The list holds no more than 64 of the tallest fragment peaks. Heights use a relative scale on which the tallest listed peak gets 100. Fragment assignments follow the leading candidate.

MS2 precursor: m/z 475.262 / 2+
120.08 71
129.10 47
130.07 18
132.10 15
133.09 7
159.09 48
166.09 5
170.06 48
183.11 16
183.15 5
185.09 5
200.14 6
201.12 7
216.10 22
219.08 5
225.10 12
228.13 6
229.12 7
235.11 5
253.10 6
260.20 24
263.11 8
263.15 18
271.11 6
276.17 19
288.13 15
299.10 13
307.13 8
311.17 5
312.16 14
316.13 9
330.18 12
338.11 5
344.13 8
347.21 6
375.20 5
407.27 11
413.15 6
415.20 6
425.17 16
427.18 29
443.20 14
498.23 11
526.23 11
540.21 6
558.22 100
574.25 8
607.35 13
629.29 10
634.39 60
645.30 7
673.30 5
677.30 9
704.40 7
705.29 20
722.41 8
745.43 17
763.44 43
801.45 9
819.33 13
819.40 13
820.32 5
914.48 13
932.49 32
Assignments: 132.10: y1, 260.20: y2, 407.27: y3, 634.39: y6, 763.44: y7, 316.13: b2, 745.43: y7-H2O, 288.13: a2, 228.13: GGL internal, 375.20: GGLF internal, 120.08: F immonium, 159.09: W immonium
Best candidate: WEGGLFKL
Confidence: high, 99%
Modified residues: none
Calculated mass: 948.5069 Da
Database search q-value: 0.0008
Species: Homo sapiens
Neutral mass: 948.509 Da
Order taken from the database: G3-L5

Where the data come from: Derived from Homo sapiens. Conditions of this sample: material: primary tumor tissue (large intestine); clinical group: colorectal adenocarcinoma; extract: HLA class I peptides (W6/32 immunoprecipitation). Measurement was carried out with no protease digestion. Data acquired on Orbitrap Ascend.